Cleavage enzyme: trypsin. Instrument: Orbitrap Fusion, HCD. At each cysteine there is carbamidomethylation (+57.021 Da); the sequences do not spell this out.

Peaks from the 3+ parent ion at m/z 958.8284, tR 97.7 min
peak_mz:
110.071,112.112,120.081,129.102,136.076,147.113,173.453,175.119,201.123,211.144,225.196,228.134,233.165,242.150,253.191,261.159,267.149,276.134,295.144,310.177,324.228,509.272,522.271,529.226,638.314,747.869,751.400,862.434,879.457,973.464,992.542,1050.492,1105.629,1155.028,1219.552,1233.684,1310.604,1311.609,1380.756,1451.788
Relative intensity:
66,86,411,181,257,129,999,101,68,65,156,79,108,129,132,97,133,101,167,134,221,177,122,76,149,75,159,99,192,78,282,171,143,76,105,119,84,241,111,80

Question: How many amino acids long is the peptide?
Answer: 24 amino acid residues.

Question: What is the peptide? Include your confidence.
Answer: FFLNPTSENPYLAFQLIQLEAQYK [secure, 99%]

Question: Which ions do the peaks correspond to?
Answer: 147.113 -> y1, 310.177 -> y2, 509.272 -> y4, 638.314 -> y5, 751.400 -> y6, 879.457 -> y7, 992.542 -> y8, 1105.629 -> y9, 1233.684 -> y10, 1380.756 -> y11, 1451.788 -> y12, 295.144 -> b2, 522.271 -> b4, 1050.492 -> b9, 1310.604 -> b11, 129.102 -> y1-H2O, 862.434 -> y7-NH3, 267.149 -> a2, 228.134 -> LN internal, 233.165 -> FL-CO internal, 242.150 -> QL internal, 261.159 -> FL internal, 276.134 -> FQ internal, 529.226 -> PTSEN internal, 120.081 -> immonium F, 136.076 -> immonium Y

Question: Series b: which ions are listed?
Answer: b2, b4, b9 and b11.

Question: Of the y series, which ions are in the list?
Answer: y1, y2, y4, y5, y6, y7, y8, y9, y10, y11 and y12.

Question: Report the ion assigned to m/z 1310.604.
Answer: The ion b11 accounts for m/z 1310.604: the first 11 residues (FFLNPTSENPY), charge 1+.

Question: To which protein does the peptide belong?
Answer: Fe-S oxidoreductase (SMUL_0236, A0AA86AL59, Sulfurospirillum multivorans), residues 63 to 86.